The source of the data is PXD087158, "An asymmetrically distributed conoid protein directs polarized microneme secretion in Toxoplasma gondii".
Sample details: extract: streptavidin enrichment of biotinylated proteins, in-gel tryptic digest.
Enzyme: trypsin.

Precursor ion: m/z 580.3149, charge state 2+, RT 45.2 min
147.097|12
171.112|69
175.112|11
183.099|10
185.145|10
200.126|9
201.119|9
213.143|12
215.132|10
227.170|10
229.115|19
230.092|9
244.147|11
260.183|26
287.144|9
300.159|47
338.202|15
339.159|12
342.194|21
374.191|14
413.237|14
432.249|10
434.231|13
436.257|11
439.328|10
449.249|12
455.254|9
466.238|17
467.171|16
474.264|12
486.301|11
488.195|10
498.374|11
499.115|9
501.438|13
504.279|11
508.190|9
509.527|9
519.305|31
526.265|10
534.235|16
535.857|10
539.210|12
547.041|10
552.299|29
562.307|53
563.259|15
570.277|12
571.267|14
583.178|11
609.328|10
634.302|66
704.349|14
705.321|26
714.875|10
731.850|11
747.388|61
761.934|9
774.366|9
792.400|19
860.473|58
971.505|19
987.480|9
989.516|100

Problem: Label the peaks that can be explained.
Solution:
171.112	b2
300.159	b3
374.191	y7 2+
413.237	b4
432.249	y4
634.302	y6
747.388	y7
860.473	y8
971.505	y9-H2O
989.516	y9

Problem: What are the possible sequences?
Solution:
1. AVELLDSGDLK 99%

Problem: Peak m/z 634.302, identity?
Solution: m/z 634.302, ion y6, the last 6 residues (DSGDLK), charge 1+.